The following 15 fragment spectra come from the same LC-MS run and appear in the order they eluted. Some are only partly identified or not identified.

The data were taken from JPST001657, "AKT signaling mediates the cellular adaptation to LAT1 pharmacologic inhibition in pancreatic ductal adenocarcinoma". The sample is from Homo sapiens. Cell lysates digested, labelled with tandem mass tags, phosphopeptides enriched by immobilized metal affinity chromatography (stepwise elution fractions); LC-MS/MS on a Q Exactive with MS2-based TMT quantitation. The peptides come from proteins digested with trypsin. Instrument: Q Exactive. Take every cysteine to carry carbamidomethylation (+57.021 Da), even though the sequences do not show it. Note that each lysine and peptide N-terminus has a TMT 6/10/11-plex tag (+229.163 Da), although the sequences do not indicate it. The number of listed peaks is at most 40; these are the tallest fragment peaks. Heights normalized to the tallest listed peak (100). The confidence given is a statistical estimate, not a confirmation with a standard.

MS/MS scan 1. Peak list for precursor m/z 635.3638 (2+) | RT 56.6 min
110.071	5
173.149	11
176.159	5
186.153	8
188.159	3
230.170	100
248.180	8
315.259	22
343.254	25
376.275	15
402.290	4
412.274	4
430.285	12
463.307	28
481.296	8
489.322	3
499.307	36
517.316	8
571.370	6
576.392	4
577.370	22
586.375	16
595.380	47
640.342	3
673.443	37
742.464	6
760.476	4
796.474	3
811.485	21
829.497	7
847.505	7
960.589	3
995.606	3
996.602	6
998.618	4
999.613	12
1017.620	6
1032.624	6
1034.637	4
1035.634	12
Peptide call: LSS(ph)PISK, probable, 95%
Modified residues: phosphorylation on S3; Error: -1.3 ppm; Bonds covered: 6 of 6; Observed mass: 1268.713 Da
Labelled peaks: intact tag (230.170), a1 (315.259), b1 (343.254), y1 (376.275), a2 (402.290), b2-H2O (412.274), b2 (430.285), y2 (463.307), b3-H3PO4 (499.307), y3 (576.392), prec-H3PO4(2+) (586.375), y4 (673.443), y5-H3PO4 (742.464), b6-H3PO4 (796.474), y6-H3PO4 (829.497)

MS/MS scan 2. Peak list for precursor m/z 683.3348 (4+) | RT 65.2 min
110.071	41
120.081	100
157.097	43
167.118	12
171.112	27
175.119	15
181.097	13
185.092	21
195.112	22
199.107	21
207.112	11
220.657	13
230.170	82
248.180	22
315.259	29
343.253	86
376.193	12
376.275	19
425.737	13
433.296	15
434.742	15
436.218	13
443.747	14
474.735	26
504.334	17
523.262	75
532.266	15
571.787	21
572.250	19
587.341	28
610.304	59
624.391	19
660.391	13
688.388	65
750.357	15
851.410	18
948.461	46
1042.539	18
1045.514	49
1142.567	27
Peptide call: IPM(ox)TPTSSFVSPPPPTAS(ph)PHSNR, probable, 95%
Modified residues: oxidation on M3 and phosphorylation on S18; Error: +0.5 ppm; Bonds covered: 7 of 22; From protein: Interferon regulatory factor 2-binding protein 2 (IRF2BP2, Q7Z5L9); Observed mass: 2729.310 Da
Labelled peaks: Imm-H (110.071), Imm-F (120.081), internal SP-CO (157.097), internal PP-CO (167.118), internal TP-CO (171.112), y1 (175.119), internal TP-H2O (181.097), internal SP (185.092), internal PP (195.112), internal TP (199.107), intact tag (230.170), a1 (315.259), b1 (343.253), y3 (376.193), y9-H3PO4(2+) (474.735), y10-H3PO4(2+) (523.262), y11-H3PO4(2+) (571.787), y10(2+) (572.250), b3 (587.341), y5 (610.304), b4-CH4SO (624.391), a4 (660.391), b4 (688.388), y7-H3PO4 (750.357), y8-H3PO4 (851.410), y9-H3PO4 (948.461), b8-H2O (1042.539), y10-H3PO4 (1045.514), y11-H3PO4 (1142.567)

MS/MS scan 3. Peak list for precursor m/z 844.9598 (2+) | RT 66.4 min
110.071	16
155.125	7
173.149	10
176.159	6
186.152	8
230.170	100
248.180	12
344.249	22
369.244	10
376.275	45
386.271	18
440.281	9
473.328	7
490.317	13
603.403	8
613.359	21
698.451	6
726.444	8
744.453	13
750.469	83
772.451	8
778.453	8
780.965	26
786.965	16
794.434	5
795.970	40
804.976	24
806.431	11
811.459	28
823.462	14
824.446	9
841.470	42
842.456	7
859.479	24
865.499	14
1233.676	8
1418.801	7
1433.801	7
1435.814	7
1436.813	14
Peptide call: RASLS(ph)DIGFGK, favoured, 75%; RAS(ph)LSDIGFGK, outside chance, 15%
The fragments leave the site open.
From protein: Cyclin-dependent kinase 18 (CDK18, Q07002); Observed mass: 1687.905 Da
Labelled peaks for the first candidate: intact tag (230.170), y1 (376.275), b1 (386.271), b2-NH3 (440.281), b5-H3PO4 (726.444), y5 (750.469), prec-H3PO4(2+) (795.970), b6-H3PO4 (841.470), y6 (865.499)

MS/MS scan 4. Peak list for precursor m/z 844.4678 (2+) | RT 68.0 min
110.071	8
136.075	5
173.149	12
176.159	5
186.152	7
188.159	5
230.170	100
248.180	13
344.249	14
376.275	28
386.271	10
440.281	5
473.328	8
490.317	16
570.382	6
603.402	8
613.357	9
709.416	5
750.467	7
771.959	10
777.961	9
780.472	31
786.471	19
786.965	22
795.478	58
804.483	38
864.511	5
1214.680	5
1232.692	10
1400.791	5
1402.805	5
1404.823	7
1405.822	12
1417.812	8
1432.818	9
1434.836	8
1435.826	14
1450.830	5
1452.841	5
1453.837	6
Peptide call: RASS(ph)LNFLNK, uncertain, 55%; RAS(ph)SLNFLNK, uncertain, 45%
The fragments leave the site open.
From protein: Kinesin light chain 2 (KLC2, Q9H0B6); Observed mass: 1686.921 Da
Labelled peaks for the first candidate: intact tag (230.170), y1 (376.275), b1 (386.271), b2-NH3 (440.281), y2 (490.317), y3 (603.402), b4-H3PO4 (613.357), y4 (750.467), prec-H3PO4(2+) (795.478), y5 (864.511), b9-H3PO4 (1214.680)

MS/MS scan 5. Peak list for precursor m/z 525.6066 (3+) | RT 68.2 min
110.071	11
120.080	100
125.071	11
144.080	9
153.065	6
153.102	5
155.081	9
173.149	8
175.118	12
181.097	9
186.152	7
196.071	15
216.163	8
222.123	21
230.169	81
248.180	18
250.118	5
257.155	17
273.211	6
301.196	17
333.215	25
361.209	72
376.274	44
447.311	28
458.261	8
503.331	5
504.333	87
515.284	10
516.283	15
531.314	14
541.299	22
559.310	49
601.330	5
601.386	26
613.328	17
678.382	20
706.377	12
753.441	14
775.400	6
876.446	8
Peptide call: MPTFS(ph)TPGAK, uncertain, 55%; MPTFST(ph)PGAK, uncertain, 45%
The fragments leave the site open.
From protein: Neuroblast differentiation-associated protein AHNAK (AHNAK, Q09666); Observed mass: 1573.798 Da
Labelled peaks for the first candidate: Imm-F (120.080), internal PG (155.081), intact tag (230.169), y4(2+) (301.196), a1 (333.215), b1 (361.209), y1 (376.274), y2 (447.311), b2 (458.261), y3 (504.333), a3 (531.314), b3-H2O (541.299), b3 (559.310), y4 (601.386), a4 (678.382), b4 (706.377), b5-H3PO4 (775.400), b6-H3PO4 (876.446)

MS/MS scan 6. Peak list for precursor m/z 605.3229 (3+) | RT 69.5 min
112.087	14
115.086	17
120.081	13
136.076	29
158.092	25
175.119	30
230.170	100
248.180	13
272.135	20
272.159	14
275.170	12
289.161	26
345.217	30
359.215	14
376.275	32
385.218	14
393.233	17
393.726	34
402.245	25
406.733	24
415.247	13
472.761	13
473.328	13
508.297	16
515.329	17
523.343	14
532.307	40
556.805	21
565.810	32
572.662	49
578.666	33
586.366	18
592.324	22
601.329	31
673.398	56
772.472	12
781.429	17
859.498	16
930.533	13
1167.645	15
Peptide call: YRPAS(ph)ASVSALIGGR, secure, 99%
Modified residues: phosphorylation on S5; Error: +1.0 ppm; Bonds covered: 12 of 14; From protein: Isoform Crk-I of Adapter molecule crk (CRK, P46108-2); Observed mass: 1812.947 Da
Labelled peaks: Imm-R-NH3 (112.087), Imm-Y (136.076), y1-NH3 (158.092), y1 (175.119), intact tag (230.170), y3-NH3 (272.135), internal SAL (272.159), b2(2+) (275.170), y3 (289.161), b4(2+) (359.215), y4-NH3 (385.218), b1 (393.233), b5-H3PO4(2+) (393.726), y4 (402.245), b7-H3PO4(2+) (472.761), y5 (515.329), b2-NH3 (532.307), b9-H3PO4(2+) (565.810), prec-H3PO4(3+) (572.662), y6 (586.366), b10-H3PO4(2+) (601.329), y7 (673.398), y8 (772.472), y9 (859.498), y10 (930.533), y13-H3PO4 (1167.645)

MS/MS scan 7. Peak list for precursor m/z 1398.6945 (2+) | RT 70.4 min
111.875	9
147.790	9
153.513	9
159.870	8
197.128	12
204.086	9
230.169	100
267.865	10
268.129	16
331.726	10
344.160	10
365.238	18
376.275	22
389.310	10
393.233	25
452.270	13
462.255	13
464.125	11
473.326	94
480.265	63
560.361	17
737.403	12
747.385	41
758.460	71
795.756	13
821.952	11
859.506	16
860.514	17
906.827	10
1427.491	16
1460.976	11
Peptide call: YSPTS(ph)PTYSPTSPVYTPTSPK, uncertain, 50%; YSPTSPTYS(ph)PTSPVYTPTSPK, outside chance, 10%; YSPTSPTYSPTS(ph)PVYTPTSPK, outside chance, 10%; YSPT(ph)SPTYSPTSPVYTPTSPK, outside chance, 5%
The fragments leave the site open.
Observed mass: 2795.374 Da
Labelled peaks for the first candidate: internal PV (197.128), intact tag (230.169), a1 (365.238), y1 (376.275), b1 (393.233), a2 (452.270), b2-H2O (462.255), y2 (473.326), b2 (480.265), y3 (560.361), b5-H3PO4 (747.385), y5 (758.460), y6 (859.506), y6 isotope (860.514)

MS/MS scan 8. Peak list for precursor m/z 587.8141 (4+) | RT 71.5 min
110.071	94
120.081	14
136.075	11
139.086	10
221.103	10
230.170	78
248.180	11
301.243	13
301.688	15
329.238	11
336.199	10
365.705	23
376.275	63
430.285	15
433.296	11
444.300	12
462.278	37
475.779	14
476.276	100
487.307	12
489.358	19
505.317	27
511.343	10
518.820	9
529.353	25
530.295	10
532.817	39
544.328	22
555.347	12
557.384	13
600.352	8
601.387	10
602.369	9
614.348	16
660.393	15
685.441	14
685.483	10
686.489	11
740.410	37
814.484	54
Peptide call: LTIQEHLYPAPSS(ph)PEK, probable, 90%; LTIQEHLYPAPS(ph)SPEK, outside chance, 5%
The fragments leave the site open.
Modified residues: phosphorylation on S13; Error: +1.8 ppm; Bonds covered: 10 of 15; From protein: Protein FAM171A1 (FAM171A1, Q5VUB5); Observed mass: 2347.227 Da
Labelled peaks for the first candidate: Imm-H (110.071), Imm-Y (136.075), intact tag (230.170), y3(2+) (301.688), y4-H3PO4(2+) (336.199), y1 (376.275), b2 (444.300), b6(2+) (476.276), y2-H2O (487.307), y2 (505.317), b7(2+) (532.817), b3 (557.384), y3 (602.369), b8(2+) (614.348), b4 (685.441), b5 (814.484)

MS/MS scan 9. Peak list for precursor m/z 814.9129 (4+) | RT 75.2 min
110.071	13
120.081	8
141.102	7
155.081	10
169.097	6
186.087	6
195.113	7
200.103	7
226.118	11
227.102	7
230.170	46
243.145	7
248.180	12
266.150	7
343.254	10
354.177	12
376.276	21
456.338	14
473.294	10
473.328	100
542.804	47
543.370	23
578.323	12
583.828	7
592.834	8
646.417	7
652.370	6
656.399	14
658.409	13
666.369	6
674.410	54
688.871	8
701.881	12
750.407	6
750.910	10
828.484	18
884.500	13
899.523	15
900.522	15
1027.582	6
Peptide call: LLSMPGAQGAAAAGSEPPPATTS(ph)PEGQPK, uncertain, 50%; LLSMPGAQGAAAAGS(ph)EPPPATTSPEGQPK, outside chance, 15%; LLSMPGAQGAAAAGSEPPPAT(ph)TSPEGQPK, outside chance, 15%; LLSMPGAQGAAAAGSEPPPATT(ph)SPEGQPK, outside chance, 10%
The fragments leave the site open.
From protein: Histone-lysine N-methyltransferase EHMT2 (EHMT2, Q96KQ7); Observed mass: 3255.622 Da
Labelled peaks for the first candidate: internal PA-CO (141.102), internal PG (155.081), internal PA (169.097), internal QG (186.087), internal PP (195.113), internal AQ (200.103), internal QP (226.118), internal EP (227.102), intact tag (230.170), internal PPA (266.150), b1 (343.254), internal PGAQ (354.177), y1 (376.276), b2 (456.338), y2 (473.328), b3 (543.370), a4 (646.417), b4-H2O (656.399), y4 (658.409), b4 (674.410), b6 (828.484), y6 (884.500), b7 (899.523), b7 isotope (900.522), b8 (1027.582)

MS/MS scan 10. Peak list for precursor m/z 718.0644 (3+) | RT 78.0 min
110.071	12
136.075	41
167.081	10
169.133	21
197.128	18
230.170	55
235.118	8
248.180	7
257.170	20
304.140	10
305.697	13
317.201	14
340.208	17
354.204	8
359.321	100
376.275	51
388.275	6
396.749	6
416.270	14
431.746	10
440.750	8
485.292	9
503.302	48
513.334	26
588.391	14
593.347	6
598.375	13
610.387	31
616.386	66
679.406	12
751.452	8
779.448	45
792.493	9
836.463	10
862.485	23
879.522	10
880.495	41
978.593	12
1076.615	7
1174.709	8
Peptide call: SVSIYTPVVSLS(ph)PHK, secure, 99%
Modified residues: phosphorylation on S12; Error: -1.5 ppm; Bonds covered: 10 of 14; From protein: Protein Spindly (SPDL1, Q96EA4); Observed mass: 2151.171 Da
Labelled peaks: Imm-H (110.071), Imm-Y (136.075), internal PV-CO (169.133), internal PV (197.128), intact tag (230.170), internal PH (235.118), y2(2+) (257.170), y3(2+) (305.697), b1 (317.201), y4-H3PO4(2+) (340.208), y1 (376.275), a2 (388.275), y5-H3PO4(2+) (396.749), b2 (416.270), b3-H2O (485.292), b3 (503.302), y2 (513.334), a4 (588.391), b4-H2O (598.375), y3 (610.387), b4 (616.386), y4-H3PO4 (679.406), a5 (751.452), b5 (779.448), y5-H3PO4 (792.493), b6-H2O (862.485), y6-H3PO4 (879.522), b6 (880.495), y7-H3PO4 (978.593), b8 (1076.615), y9-H3PO4 (1174.709)

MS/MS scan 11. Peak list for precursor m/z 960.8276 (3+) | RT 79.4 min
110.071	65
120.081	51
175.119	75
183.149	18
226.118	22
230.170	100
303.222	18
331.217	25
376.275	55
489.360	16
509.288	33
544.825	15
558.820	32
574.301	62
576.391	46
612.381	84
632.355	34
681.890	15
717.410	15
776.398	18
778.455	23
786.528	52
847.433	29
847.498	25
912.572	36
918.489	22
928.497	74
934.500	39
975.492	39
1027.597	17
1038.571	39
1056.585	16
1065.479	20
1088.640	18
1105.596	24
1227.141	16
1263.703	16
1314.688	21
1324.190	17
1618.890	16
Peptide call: TGADTTAAGPLFQQRPYPS(ph)PGAVLR, probable, 90%
Modified residues: phosphorylation on S19; Error: +2.6 ppm; Bonds covered: 7 of 24; From protein: Polyglutamine-binding protein 1 (PQBP1, O60828); Observed mass: 2879.461 Da
Labelled peaks: Imm-F (120.081), y1 (175.119), internal AGP (226.118), intact tag (230.170), a1 (303.222), b1 (331.217), b4 (574.301), y6 (612.381), b6 (776.398), y8-H3PO4 (778.455), b7 (847.433), b9 (975.492), y10-H3PO4 (1038.571), b12-H2O (1314.688)

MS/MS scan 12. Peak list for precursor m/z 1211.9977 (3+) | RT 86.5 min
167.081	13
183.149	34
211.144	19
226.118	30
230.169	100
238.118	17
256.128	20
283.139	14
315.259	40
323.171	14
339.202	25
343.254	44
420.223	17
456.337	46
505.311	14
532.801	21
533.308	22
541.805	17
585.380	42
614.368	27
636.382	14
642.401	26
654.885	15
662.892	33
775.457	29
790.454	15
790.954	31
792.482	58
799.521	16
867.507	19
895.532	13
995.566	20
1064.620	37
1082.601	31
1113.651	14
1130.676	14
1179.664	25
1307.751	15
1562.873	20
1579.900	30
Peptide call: ILEGPQQSLSGS(ph)PLQPIPASPPPQIPPGLRPR, favoured, 80%; ILEGPQQSLS(ph)GSPLQPIPASPPPQIPPGLRPR, outside chance, 10%
The fragments leave the site open.
From protein: DNA-directed RNA polymerase I subunit RPA34 (POLR1G, O15446); Observed mass: 3632.971 Da
Labelled peaks for the first candidate: internal PL-CO (183.149), internal PL (211.144), internal PQ (226.118), intact tag (230.169), internal PAS-H2O (238.118), internal PAS (256.128), internal GPQ (283.139), a1 (315.259), internal PPQ (323.171), internal PLQ (339.202), b1 (343.254), internal PPPQ (420.223), b2 (456.337), internal PPPQI (533.308), b3 (585.380), y11(2+) (614.368), b4 (642.401), y12(2+) (662.892), y7-NH3 (775.457), y15(2+) (790.454), y7 (792.482), b6 (867.507), b7 (995.566), y20(2+) (1064.620), b8 (1082.601), y10-NH3 (1113.651), y10 (1130.676), y12-NH3 (1307.751), y15-NH3 (1562.873), y15 (1579.900)

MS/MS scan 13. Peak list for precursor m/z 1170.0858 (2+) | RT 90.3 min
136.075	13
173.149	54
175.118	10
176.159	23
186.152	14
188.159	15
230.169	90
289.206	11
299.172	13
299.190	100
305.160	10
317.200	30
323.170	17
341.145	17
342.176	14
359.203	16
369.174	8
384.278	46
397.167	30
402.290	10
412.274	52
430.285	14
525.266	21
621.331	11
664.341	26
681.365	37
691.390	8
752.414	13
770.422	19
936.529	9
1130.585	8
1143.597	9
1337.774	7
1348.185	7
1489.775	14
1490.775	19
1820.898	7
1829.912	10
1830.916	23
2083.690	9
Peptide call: S(ph)LPAGDALYLSFNPPQPSR, probable, 90%
Modified residues: phosphorylation on S1; Error: +0.4 ppm; Bonds covered: 6 of 18; From protein: Rho guanine nucleotide exchange factor 2 (ARHGEF2, Q92974); Observed mass: 2338.157 Da
Labelled peaks: Imm-Y (136.075), y1 (175.118), intact tag (230.169), internal PPQ (323.170), internal PAGD (341.145), y3-NH3 (342.176), y3 (359.203), a1 (369.174), b1 (397.167), b2-H3PO4 (412.274), internal PAGDAL (525.266), y6-NH3 (664.341), y6 (681.365), b6-H3PO4 (752.414), b8-H3PO4 (936.529), y13 (1489.775), y13 isotope (1490.775), y17 (1829.912)

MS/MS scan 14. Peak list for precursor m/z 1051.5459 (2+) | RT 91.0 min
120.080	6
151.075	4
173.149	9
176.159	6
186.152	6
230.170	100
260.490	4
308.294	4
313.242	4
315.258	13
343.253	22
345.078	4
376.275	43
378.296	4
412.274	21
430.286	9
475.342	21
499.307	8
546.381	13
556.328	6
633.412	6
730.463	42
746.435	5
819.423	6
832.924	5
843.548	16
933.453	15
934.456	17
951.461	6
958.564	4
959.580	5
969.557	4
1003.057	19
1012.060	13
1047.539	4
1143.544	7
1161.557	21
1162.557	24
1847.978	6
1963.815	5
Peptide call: LSS(ph)GFDDIDLPSAVK, probable, 85%; LS(ph)SGFDDIDLPSAVK, outside chance, 15%
The fragments leave the site open.
Modified residues: phosphorylation on S3; Error: +1.1 ppm; Bonds covered: 8 of 14; From protein: Plakophilin-3 (PKP3, Q9Y446); Observed mass: 2101.077 Da
Labelled peaks for the first candidate: Imm-F (120.080), intact tag (230.170), a1 (315.258), b1 (343.253), y1 (376.275), b2-H2O (412.274), b2 (430.286), y2 (475.342), b3-H3PO4 (499.307), y3 (546.381), b4-H3PO4 (556.328), y4 (633.412), y5 (730.463), y6 (843.548), b7-H3PO4 (933.453), b7-H3PO4 isotope (934.456), b9-H3PO4 (1161.557), b9-H3PO4 isotope (1162.557)

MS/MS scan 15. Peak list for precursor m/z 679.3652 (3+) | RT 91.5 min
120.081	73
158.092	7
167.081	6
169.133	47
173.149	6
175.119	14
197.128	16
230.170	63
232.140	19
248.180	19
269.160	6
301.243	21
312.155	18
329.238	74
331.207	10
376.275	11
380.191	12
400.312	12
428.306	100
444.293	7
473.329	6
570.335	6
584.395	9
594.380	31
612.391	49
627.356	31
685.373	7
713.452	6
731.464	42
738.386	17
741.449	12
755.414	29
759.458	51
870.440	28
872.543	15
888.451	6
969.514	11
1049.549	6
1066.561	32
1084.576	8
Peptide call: VVPSFLPVDQGGS(ph)LVGR, secure, 99%
Modified residues: phosphorylation on S13; Error: +1.5 ppm; Bonds covered: 9 of 16; From protein: Desmoglein-2 (DSG2, Q14126); Observed mass: 2035.074 Da
Labelled peaks: Imm-F (120.081), y1-NH3 (158.092), internal VP-CO (169.133), y1 (175.119), internal VP (197.128), intact tag (230.170), y2 (232.140), a1 (301.243), internal PVD (312.155), b1 (329.238), y3 (331.207), a2 (400.312), b2 (428.306), y4 (444.293), y6-H3PO4 (570.335), a4 (584.395), b4-H2O (594.380), b4 (612.391), y7-H3PO4 (627.356), a5 (731.464), b5-H2O (741.449), y8-H3PO4 (755.414), b5 (759.458), y9-H3PO4 (870.440), b6 (872.543), y10-H3PO4 (969.514), y11-H3PO4 (1066.561)